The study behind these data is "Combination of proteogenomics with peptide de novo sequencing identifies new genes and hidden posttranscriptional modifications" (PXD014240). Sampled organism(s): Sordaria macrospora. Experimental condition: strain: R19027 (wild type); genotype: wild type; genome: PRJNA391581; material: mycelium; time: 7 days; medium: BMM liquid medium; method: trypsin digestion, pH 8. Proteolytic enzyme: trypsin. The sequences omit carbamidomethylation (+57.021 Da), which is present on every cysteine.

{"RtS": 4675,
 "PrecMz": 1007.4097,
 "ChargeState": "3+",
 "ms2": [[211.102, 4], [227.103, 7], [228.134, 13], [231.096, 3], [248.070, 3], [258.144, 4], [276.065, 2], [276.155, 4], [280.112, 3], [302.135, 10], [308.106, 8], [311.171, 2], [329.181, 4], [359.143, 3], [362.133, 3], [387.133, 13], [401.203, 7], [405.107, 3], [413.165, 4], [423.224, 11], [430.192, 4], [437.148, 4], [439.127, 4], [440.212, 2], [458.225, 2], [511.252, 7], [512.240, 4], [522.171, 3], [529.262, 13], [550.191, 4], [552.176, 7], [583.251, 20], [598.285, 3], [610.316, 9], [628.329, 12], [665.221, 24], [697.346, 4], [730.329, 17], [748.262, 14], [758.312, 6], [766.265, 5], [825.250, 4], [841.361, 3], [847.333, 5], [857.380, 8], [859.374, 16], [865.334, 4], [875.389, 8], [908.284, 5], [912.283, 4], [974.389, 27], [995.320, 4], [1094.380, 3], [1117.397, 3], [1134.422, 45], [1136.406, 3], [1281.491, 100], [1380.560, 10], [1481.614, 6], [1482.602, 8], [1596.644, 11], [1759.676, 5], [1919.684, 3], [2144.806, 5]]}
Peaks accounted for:
| m/z | ion |
|---|---|
| 276.16 | y2 |
| 423.22 | y3 |
| 583.25 | y4 |
| 730.33 | y5 |
| 859.37 | y6 |
| 430.19 | y6^2 |
| 974.39 | y7 |
| 1134.42 | y8 |
| 1281.49 | y9 |
| 1380.56 | y10 |
| 1481.61 | y11 |
| 1596.64 | y12 |
| 1759.68 | y13 |
| 228.13 | b2 |
| 329.18 | b3 |
| 458.23 | b4 |
| 529.26 | b5 |
| 628.33 | b6 |
| 875.39 | b8 |
| 258.14 | y2-H2O |
| 841.36 | y6-H2O |
| 1117.40 | y8-NH3 |
| 311.17 | b3-H2O |
| 440.21 | b4-H2O |
| 511.25 | b5-H2O |
| 512.24 | b5-NH3 |
| 610.32 | b6-H2O |
| 697.35 | b7-H2O |
| 857.38 | b8-H2O |
| 2144.81 | b18-NH3 |
| 227.10 | int PE |
| 231.10 | int TE |
| 248.07 | int SC |
| 276.07 | int CD |
| 280.11 | int FC-CO |
| 302.14 | int TEA |
| 308.11 | int FC |
| 387.13 | int CPE |
| 401.20 | int TEAV |
| 405.11 | int CDE |
| 437.15 | int EFC |
| 439.13 | int CYD |
| 552.18 | int FCDE |
| 665.22 | int PECYD |
Match: VQTEAVSCPECYDTVFCDEFCFEK (99%)
Modifications: only the fixed ones | Elemental formula: C129H186N30O46S4 | Monoisotopic mass: 3019.2020 Da | Matched intensity: 84% | Backbone bonds with an ion: 18 of 23 | From protein: SET domain-containing protein (SMACR_08107, A0A8S8ZB36) | Residues: 202-225 | Observed mass: 3019.207 Da